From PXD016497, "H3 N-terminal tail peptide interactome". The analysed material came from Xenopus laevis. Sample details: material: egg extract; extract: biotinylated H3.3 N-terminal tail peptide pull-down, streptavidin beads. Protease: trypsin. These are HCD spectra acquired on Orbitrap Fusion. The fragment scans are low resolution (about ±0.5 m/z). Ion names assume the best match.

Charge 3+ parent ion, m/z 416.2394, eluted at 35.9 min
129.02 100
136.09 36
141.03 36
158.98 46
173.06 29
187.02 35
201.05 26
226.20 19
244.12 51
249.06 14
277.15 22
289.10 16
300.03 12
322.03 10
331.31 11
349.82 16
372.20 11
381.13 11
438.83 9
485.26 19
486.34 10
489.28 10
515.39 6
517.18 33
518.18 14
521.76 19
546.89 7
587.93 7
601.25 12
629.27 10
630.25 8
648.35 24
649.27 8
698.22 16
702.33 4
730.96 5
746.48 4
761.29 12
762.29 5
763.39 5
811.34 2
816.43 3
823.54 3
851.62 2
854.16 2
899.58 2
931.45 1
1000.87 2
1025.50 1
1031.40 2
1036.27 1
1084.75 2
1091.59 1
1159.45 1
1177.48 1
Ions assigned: 244.12 (y2); 372.20 (y3); 485.26 (y4); 648.35 (y5); 381.13 (y6²⁺); 931.45 (y8); 187.02 (b2); 300.03 (b6²⁺); 129.02 (y1-H2O); 226.20 (y2-H2O); 521.76 (y9-H2O²⁺); 158.98 (a2); 136.09 (immonium Y); 649.27 (y5+i)
Match: GEEAVLYLKPK
Confidence: 0.99
Other contenders: none close
PTMs: none
Chemical formula: C58H95N13O17
Calculated monoisotopic mass: 1245.6969 Da
Intensity explained: 50%
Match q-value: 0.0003
Measured neutral mass: 1245.696 Da
Stretches of unproven order: G1-E2, A4-V5, P10-K11